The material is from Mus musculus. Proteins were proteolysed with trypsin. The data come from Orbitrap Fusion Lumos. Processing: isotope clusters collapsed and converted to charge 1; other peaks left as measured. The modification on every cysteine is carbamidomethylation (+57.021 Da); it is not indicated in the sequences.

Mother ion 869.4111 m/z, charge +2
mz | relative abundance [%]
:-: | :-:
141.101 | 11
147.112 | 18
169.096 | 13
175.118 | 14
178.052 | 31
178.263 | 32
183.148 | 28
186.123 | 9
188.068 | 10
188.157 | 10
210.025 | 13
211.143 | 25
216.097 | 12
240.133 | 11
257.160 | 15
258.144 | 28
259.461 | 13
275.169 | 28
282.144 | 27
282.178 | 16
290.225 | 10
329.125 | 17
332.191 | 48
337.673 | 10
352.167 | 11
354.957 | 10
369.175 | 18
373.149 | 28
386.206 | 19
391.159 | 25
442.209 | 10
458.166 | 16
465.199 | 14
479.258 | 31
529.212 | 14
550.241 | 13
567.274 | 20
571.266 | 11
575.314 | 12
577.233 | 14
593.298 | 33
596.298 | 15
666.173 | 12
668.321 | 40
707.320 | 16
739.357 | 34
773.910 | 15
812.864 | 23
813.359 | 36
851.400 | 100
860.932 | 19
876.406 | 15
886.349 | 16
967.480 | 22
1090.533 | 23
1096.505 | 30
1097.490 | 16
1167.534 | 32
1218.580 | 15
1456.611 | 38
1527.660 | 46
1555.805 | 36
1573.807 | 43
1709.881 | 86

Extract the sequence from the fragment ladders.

A neutral mass of 1736.808 Da follows from the precursor at m/z 869.4111 with charge 2+.

We read the y series from the C-terminus, starting from water plus a proton (19.018):
y1 147.112: +128.094 = K
y2 275.169: +128.057 = Q
y4 567.274: +292.105 = a gap, perhaps E + Y
y5 668.321: +101.047 = T
y6 739.357: +71.036 = A
y8 967.480: +228.123 = a gap, perhaps D + L/I, or E + V
y9 1096.505: +129.025 = E
y10 1167.534: +71.029 = A
y12 1456.611: +289.077 = a gap, perhaps C(+57.02) + E
y13 1527.660: +71.049 = A
From the final y ion to the whole peptide (MH+): 210.15 = a gap, perhaps L/I + P

b series (read from the N-terminus; start 1.007, a proton):
b2 211.143: +210.136 = a gap, perhaps L/I + P
b3 282.178: +71.035 = A
b4 442.209: +160.031 = C(+57.02)
b ion 886.349: +444.140 = unidentified residues

From b 442.209, y 1167.534 and the neutral mass: 129.08 = E
From b 886.349, y 967.480 and the neutral mass: 115.01 = D
From b 886.349, y 739.357 and the neutral mass: 113.12 = L/I

The steps fix [gap 210.136]ACEAEDLAT[gap 292.105]QK, where a mass stands for residues that they leave open. L stands for leucine or isoleucine, which have the same mass.

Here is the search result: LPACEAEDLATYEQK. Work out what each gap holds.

LP weighs 210.137, for the gap of 210.136.
YE weighs 292.106, for the gap of 292.105.
Calculated mass 1736.793 Da; observed 1736.808 Da.

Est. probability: 0.90
Peak assignments:
- 147.112: y1
- 183.148: a2
- 211.143: b2
- 257.160: y2-H2O
- 258.144: y2-NH3
- 275.169: y2
- 282.178: b3
- 329.125: int(PAC)
- 386.206: y3-H2O
- 442.209: b4
- 458.166: int(PACE)
- 550.241: y4-NH3
- 567.274: y4
- 668.321: y5
- 739.357: y6
- 812.864: y14(2+)
- 813.359: y14(2+) isotope
- 886.349: b8
- 967.480: y8
- 1096.505: y9
- 1167.534: y10
- 1456.611: y12
- 1527.660: y13